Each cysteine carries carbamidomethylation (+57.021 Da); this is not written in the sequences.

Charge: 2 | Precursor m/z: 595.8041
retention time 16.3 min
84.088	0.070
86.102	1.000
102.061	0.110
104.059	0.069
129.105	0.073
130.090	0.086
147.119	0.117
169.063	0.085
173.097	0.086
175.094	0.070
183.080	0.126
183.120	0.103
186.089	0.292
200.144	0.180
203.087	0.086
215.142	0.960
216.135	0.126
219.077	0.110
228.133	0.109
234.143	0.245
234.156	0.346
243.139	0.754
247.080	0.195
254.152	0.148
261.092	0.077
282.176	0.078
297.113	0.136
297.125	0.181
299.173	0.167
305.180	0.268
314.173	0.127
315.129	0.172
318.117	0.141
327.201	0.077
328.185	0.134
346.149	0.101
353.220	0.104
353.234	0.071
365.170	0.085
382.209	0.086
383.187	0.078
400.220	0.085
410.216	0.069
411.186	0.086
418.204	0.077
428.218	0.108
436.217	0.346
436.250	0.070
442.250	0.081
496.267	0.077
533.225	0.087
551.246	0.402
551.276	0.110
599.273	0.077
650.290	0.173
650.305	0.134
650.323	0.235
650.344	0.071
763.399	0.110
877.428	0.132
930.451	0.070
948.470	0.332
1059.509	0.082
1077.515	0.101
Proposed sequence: IEANLVDMASK (prob. 0.99)
Explained intensity: 58% | Backbone bonds with an ion: 9 of 10 | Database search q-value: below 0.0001 | Protein match: 4-hydroxy-3-methylbut-2-en-1-yl diphosphate synthase (flavodoxin) (ispG, Q9ZLL0) | Location: 270-280 | Protein's organism: Helicobacter pylori | Observed mass: 1189.594 Da
Ion assignments: y1-H2O = 129.11 | y1-NH3 = 130.09 | int. AN = 186.09 | int. MA = 203.09 | a2 = 215.14 | y2-H2O = 216.14 | int. NL = 228.13 | y2 = 234.14 | b2 = 243.14 | int. EAN-H2O = 297.11 | int. ANL = 299.17 | y3 = 305.18 | b3 = 314.17 | int. EAN = 315.13 | int. NLV = 327.20 | int. LVD = 328.19 | y7^2 = 382.21 | a4 = 400.22 | b4-H2O = 410.22 | b4-NH3 = 411.19 | y4-H2O = 418.20 | b4 = 428.22 | y4 = 436.22 | y5-H2O = 533.23 | y5 = 551.25 | y6 = 650.32 | y7 = 763.40 | y8 = 877.43 | y9-H2O = 930.45 | y9 = 948.47 | y10-H2O = 1059.51 | y10 = 1077.52

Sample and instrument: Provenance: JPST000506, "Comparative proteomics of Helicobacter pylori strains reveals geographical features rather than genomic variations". Conditions of this sample: organism: Helicobacter pylori. The digesting enzyme was trypsin.